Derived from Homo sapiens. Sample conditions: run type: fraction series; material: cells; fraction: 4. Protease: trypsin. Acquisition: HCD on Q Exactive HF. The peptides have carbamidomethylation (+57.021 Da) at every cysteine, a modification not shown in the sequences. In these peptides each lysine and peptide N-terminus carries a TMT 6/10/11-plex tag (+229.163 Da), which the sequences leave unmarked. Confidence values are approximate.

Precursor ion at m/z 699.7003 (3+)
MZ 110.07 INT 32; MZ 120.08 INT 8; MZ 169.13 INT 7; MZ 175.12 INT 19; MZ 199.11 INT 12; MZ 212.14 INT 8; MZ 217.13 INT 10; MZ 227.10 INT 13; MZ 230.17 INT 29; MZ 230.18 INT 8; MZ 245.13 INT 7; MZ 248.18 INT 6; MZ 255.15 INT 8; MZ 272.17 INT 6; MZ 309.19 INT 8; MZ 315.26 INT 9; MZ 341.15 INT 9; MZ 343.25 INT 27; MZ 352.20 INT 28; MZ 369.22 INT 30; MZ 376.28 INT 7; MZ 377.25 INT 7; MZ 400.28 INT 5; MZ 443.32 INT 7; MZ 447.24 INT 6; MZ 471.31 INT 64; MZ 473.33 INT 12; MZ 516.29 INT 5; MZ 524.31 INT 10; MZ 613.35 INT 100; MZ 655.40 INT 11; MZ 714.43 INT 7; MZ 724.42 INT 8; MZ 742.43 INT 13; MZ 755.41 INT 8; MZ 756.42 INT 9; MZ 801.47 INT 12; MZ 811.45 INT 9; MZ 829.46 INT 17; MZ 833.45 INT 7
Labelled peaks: y5 = 613.35 | b2 = 471.31 | y3 = 369.22 | whole tag = 230.17 | y3-NH3 = 352.20 | b1 = 343.25 | y1 = 175.12 | b6 = 829.46 | b5 = 742.43 | internal PE = 227.10 | internal PE-CO = 199.11 | a6 = 801.47 | b4 = 655.40 | internal PF-CO = 217.13 | b6-H2O = 811.45 | a1 = 315.26 | internal PEN = 341.15 | b5-H2O = 724.42 | imm. F = 120.08 | y2-NH3 = 255.15 | a2 = 443.32 | internal PF = 245.13 | a5 = 714.43 | y2 = 272.17 | y4 = 516.29
Peptide call: LQPSSSPENSLDPFPPR - 0.99
Calculated mass: 2096.0741 Da; Error: +2.4 ppm; Intensity explained: 77%; Bond coverage: 10 of 16; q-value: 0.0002; Precursor neutral mass: 2096.079 Da; Order taken from the database: P3-S4, P7-D12